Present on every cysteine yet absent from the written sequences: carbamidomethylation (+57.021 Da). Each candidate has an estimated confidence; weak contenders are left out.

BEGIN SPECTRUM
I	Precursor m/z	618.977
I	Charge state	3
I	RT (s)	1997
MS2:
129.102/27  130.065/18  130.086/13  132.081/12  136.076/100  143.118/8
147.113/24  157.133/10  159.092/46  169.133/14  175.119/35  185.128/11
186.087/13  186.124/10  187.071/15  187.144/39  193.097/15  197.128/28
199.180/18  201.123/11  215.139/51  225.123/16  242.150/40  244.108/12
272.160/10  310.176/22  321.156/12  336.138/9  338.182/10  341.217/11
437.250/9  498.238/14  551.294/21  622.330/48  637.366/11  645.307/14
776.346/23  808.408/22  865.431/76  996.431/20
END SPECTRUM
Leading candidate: IQVSYDANVGWANVYR [99%]
Modified residues: none
Elemental formula: C84H123N23O25
Neutral mass: 1853.909 Da
Stretches of unproven order: I1-Q2, S4-V9
Fragment matches:
m/z 175.12: y1
m/z 338.18: y2
m/z 437.25: y3
m/z 551.29: y4
m/z 622.33: y5
m/z 808.41: y6
m/z 865.43: y7
m/z 242.15: b2
m/z 341.22: b3
m/z 321.16: y2-NH3
m/z 225.12: b2-NH3
m/z 186.09: int AN
m/z 187.07: int DA
m/z 244.11: int GW
m/z 136.08: Y immonium
m/z 159.09: W immonium

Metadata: Digestion was done with trypsin. Note that the data were acquired on Q Exactive with HCD fragmentation.